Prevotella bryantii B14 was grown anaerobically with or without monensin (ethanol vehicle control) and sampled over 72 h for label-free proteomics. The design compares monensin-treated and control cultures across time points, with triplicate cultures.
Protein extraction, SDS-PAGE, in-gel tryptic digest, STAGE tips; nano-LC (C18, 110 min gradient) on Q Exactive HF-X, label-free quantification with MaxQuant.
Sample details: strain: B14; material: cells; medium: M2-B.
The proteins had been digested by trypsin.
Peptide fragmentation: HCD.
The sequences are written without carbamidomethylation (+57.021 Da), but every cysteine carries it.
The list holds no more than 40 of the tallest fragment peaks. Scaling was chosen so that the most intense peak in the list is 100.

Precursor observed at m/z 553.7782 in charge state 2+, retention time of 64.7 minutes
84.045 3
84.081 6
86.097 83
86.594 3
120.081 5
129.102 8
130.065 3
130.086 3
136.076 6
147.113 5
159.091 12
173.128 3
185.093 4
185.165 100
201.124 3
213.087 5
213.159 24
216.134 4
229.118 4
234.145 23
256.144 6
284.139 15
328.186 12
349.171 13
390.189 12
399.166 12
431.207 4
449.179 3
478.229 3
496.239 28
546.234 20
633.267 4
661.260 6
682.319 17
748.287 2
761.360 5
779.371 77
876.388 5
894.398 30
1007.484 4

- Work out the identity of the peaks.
  y1 +K	147.113
y2 +S	234.145
y3 +D	349.171
y4 +F	496.239
y5 +W	682.319
y6 +P	779.371
y6²⁺	390.189
y7 +D	894.398
y8 +I	1007.484
b2 +VI	213.159
b3 +D	328.186
y1-H2O	129.102
y1-NH3	130.086
y2-H2O	216.134
y4-H2O	478.229
y6-H2O	761.360
y7-H2O	876.388
a2	185.165
int DP-CO	185.093
int ID-CO	201.124
int DP	213.087
int ID	229.118
int PW-CO	256.144
int PW	284.139
int DPW	399.166
int PWF	431.207
int WFD	449.179
int DPWF	546.234
int PWFDS	633.267
imm K-NH3	84.081
imm L/I	86.097
imm F	120.081
imm W	159.091

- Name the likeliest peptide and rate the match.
  VIDPWFDSK (near certain, 99%)

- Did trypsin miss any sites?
  Missed cleavages: none.

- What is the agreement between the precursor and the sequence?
  The theoretical m/z is 553.7795, which gives an error of -2.3 ppm.

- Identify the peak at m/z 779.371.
  The peak at m/z 779.371 is assigned to y6, which represents the last 6 residues (PWFDSK), charge 1+.

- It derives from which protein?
  Uncharacterized protein (PBR_0040, D8DXK7), residues 245 to 253.